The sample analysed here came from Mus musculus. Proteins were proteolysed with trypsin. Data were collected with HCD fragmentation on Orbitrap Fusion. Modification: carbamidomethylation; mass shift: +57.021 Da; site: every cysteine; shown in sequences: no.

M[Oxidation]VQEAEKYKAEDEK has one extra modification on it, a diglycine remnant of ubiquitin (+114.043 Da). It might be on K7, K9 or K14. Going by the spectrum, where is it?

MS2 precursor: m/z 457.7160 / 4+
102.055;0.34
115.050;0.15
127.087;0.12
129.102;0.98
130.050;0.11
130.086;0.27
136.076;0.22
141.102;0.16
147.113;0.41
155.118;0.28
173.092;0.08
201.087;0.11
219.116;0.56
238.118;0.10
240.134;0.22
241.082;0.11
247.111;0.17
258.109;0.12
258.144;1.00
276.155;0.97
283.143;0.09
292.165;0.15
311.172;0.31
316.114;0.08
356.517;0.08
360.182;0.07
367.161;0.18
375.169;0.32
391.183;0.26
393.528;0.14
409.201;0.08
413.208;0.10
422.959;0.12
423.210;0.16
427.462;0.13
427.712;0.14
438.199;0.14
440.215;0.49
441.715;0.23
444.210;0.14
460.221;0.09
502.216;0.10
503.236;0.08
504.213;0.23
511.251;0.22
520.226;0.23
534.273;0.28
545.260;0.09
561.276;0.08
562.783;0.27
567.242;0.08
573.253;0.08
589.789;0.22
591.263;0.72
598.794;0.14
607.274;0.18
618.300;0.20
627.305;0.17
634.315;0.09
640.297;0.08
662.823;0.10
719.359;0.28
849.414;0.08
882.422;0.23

Looking at y7++ at 441.715, y6 at 719.359 and y7 at 882.422, the match is with K7, not with K9. Localization to K7 is in line with y1 at 147.113, y2 at 276.155 and y5 at 591.263; localization to K14 is not. The modification is on K7: M[Oxidation]VQEAEK[GG]YKAEDEK.

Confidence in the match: confident
Matched peaks: 258.14 (y2-H2O), 129.10 (y1-H2O), 276.16 (y2), 591.26 (y5), 219.12 (a2), 440.22 (b4-CH4SO), 147.11 (y1), 102.06 (imm E), 375.17 (b3), 311.17 (b3-CH4SO), 719.36 (y6), 562.78 (y8++), 130.09 (y1-NH3), 391.18 (y3), 504.21 (b4), 882.42 (y7), 441.72 (y7++), 520.23 (y4), 136.08 (imm Y), 511.25 (b5-CH4SO), 618.30 (y9-H2O++), 627.31 (y9++), 247.11 (b2), 292.17 (YK internal), 444.21 (KAED internal), 258.11 (QE internal), 201.09 (EA internal), 662.82 (y10++), 502.22 (y4-H2O), 173.09 (EA-CO internal), 573.25 (y5-H2O), 640.30 (b6-CH4SO), 316.11 (AED internal), 360.18 (y6++)